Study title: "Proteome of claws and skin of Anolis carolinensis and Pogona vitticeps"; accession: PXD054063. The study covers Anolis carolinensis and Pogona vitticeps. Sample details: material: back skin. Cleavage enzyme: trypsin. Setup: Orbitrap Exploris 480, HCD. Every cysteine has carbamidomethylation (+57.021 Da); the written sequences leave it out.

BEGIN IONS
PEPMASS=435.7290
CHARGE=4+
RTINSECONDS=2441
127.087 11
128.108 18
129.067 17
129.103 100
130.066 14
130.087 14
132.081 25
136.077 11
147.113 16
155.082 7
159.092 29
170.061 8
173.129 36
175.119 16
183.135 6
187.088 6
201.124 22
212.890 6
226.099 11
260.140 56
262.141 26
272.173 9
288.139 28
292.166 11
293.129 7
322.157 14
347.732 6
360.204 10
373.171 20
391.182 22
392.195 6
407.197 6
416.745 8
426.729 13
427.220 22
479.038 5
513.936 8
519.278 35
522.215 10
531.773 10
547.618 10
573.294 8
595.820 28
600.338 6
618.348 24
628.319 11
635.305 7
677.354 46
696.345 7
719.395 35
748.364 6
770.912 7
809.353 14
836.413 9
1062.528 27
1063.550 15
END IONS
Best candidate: VTWYKDDITVKEDK (0.99)
PTMs: none
Source protein: Titin (TTN, A0ABM5EUM0)
Taxon: Pogona vitticeps
Measured neutral mass: 1738.887 Da
Peak assignments:
mz,ion
129.103,y1-H2O
130.087,y1-NH3
136.077,imm. Y
147.113,y1
159.092,imm. W
173.129,a2
187.088,y3-H2O++
201.124,b2
260.140,y4++
262.141,y2
292.166,int YK
360.204,y6++
373.171,y3-H2O
391.182,y3
407.197,int YKD
416.745,y7++
513.936,y12+++
519.278,y4
531.773,y9++
547.618,y13+++
595.820,y10++
600.338,y5-H2O
618.348,y5
677.354,y11++
719.395,y6
1062.528,y9